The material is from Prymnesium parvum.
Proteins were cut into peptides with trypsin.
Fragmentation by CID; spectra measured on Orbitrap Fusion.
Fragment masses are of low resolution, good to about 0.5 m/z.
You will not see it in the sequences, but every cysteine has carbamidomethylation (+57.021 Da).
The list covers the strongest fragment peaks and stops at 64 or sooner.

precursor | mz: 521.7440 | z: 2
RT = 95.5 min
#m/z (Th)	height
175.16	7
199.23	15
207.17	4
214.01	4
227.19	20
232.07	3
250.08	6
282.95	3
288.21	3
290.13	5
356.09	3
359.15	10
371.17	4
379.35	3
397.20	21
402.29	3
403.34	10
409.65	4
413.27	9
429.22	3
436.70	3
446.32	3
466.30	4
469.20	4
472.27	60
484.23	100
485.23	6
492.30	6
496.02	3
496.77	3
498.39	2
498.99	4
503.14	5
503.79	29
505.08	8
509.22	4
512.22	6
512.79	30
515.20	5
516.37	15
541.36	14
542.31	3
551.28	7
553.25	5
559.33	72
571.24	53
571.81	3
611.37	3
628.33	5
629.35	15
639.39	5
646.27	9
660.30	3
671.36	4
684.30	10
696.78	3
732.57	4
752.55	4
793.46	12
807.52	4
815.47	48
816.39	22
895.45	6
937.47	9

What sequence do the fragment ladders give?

The neutral mass of the precursor (m/z 521.7440, 2+) is 1041.473 Da.

y ladder (C-terminus first), start = water + proton (19.018):
y? 250.08: +231.06 = possibly A + C(+57.02) (order not shown)
y? 397.20: +147.12 = F
y? 484.23: +87.03 = S
y? 571.24: +87.01 = S
y? 684.30: +113.06 = L/I
y? 815.47: +131.17 = M
Intact peptide (MH+) less the final y ion: 227.01 = possibly A + R, or K/Q + V, or L/I + N (order not shown)

Take a proton (1.007) as the start and read the b series from the N-terminus:
b? 359.15: +358.14 = a gap of unknown composition
b? 472.27: +113.12 = L/I
b? 559.33: +87.06 = S
b? 646.27: +86.94 = S
b? 793.46: +147.19 = F
b? 937.47: +144.01 = possibly G + S (order not shown)
Difference between MH+ less water and the last b ion: 87.00 = S

These singly charged ions give only part of the sequence: [227.01 Da]MLSSF[144.01 Da]S. Any L could be I.

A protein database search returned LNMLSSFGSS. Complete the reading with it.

227.01 = LN (calculated 227.127)
144.01 = GS (calculated 144.053)
The whole peptide comes to 1041.480 Da, against 1041.473 measured.

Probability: 99%
Fragment matches: 250.08 (y3 +GSS), 397.20 (y4 +F), 484.23 (y5 +S), 571.24 (y6 +S), 684.30 (y7 +L), 815.47 (y8 +M), 359.15 (b3 +LNM), 472.27 (b4 +L), 559.33 (b5 +S), 646.27 (b6 +S), 793.46 (b7 +F), 937.47 (b9 +GS), 175.16 (y2-H2O), 232.07 (y3-H2O), 466.30 (y5-H2O), 553.25 (y6-H2O), 541.36 (b5-H2O), 628.33 (b6-H2O), 629.35 (b6-NH3), 512.79 (parent-H2O²⁺), 485.23 (y5 M+1), 816.39 (y8 M+1)